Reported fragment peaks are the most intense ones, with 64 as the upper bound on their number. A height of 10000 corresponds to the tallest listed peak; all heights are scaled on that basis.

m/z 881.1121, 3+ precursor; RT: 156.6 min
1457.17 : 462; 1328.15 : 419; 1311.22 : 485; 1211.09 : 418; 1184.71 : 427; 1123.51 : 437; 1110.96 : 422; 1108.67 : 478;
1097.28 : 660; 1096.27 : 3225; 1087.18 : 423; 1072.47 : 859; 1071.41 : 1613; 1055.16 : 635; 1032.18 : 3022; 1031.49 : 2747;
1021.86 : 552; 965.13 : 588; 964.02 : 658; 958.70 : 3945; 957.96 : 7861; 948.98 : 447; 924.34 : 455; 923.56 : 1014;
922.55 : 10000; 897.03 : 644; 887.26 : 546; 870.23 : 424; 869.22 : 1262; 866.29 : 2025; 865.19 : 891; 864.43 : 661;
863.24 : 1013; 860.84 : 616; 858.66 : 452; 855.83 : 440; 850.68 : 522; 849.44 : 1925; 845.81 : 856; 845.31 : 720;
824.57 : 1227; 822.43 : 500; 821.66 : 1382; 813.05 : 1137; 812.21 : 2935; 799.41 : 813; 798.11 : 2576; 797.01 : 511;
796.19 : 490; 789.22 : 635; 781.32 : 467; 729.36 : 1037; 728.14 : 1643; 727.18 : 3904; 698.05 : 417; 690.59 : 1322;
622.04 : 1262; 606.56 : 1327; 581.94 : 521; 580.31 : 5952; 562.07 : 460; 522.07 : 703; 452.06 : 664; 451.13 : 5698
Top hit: [+304.2071]-VW[+31.9898]NEDQGYETTLAAFEK[+304.2071]
Match probability: 85%
Alternative assignments: n/a
Monoisotopic mass: 2640.3205 Da | Precursor mass error: -2.3 ppm | Neutral mass: 2640.314 Da | Order not shown by the fragments: V1-W2, N3-E4, D5-L12
Peaks accounted for: b13^2 at 922.55, b14^2 at 957.96, y2 at 580.31, y1 at 451.13, y3 at 727.18, b16^2 at 1096.27, b15^2 at 1031.49, y4 at 798.11, y3 13C at 728.14, b2 at 622.04, y5 at 869.22, b4 at 865.19, y1 13C at 452.06, y2-18 at 562.07, y5 13C at 870.23

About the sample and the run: Origin (species): Bacillus phage SPO1. The study asks which proteins in Bacillus phage SPO1-infected cell lysate bind the bacterial immune signal 3′3′-cGAMP, as part of discovering the anti-CBASS protein Acb4. Lysates were incubated with buffer, 3′3′-cGAMP or 3′3′-cGG, heated across a temperature gradient, and the soluble proteins were compared by TMT-multiplexed proteome integral solubility alteration (PISA) proteomics. Experimental condition: material: phage-infected cell lysate; extract: soluble protein after heat treatment (PISA); multiplexed conditions: buffer control, 3′3′-cGAMP 200 µM, 3′3′-cGG 200 µM; heat gradient 48–58 °C. Proteins were subjected to digestion with trypsin. Instrument used: Orbitrap Eclipse. Fragmentation used: CID. Expect fragment mass errors of up to 0.5 m/z.